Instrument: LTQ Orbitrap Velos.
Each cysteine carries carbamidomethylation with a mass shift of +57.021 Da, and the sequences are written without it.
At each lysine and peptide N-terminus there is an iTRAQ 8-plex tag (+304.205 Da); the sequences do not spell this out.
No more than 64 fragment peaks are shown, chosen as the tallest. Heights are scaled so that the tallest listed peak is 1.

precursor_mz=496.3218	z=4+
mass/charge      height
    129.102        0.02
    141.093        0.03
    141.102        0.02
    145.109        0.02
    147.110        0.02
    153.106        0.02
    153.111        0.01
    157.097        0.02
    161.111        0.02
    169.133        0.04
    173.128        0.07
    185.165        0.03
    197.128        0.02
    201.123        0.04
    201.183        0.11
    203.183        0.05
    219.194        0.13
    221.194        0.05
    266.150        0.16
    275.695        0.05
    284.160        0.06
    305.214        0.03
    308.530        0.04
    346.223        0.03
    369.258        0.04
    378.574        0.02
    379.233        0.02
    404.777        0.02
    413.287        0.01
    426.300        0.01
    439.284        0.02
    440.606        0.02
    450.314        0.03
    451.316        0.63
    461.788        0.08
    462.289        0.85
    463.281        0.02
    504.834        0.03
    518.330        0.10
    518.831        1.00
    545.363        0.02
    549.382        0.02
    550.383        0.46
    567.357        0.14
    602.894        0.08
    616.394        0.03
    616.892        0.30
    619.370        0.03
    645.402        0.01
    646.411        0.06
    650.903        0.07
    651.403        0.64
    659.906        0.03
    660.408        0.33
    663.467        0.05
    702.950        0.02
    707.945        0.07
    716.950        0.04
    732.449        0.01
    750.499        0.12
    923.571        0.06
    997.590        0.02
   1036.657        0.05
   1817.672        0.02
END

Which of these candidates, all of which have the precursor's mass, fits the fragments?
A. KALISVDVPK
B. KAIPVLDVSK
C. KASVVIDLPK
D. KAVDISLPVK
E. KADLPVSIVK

The answer is E. Matched b and y ion counts: 3 for A, 3 for B, 3 for C, 6 for D and 15 for E.

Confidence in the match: 0.99
Labelled peaks:
169.133 → internal PV-28
173.128 → internal SI-28
197.128 → internal PV
201.123 → internal SI
266.150 → internal PVS-18
275.695 → y2(2+)
284.160 → internal PVS
305.214 → cleaved tag
369.258 → b1(2+)
404.777 → b2(2+)
451.316 → y1
462.289 → b3(2+)
518.831 → b4(2+)
550.383 → y2
567.357 → b5(2+)
616.892 → b6(2+)
651.403 → b7-18(2+)
660.408 → b7(2+)
663.467 → y3
707.945 → b8-18(2+)
716.950 → b8(2+)
750.499 → y4
923.571 → b3
1036.657 → b4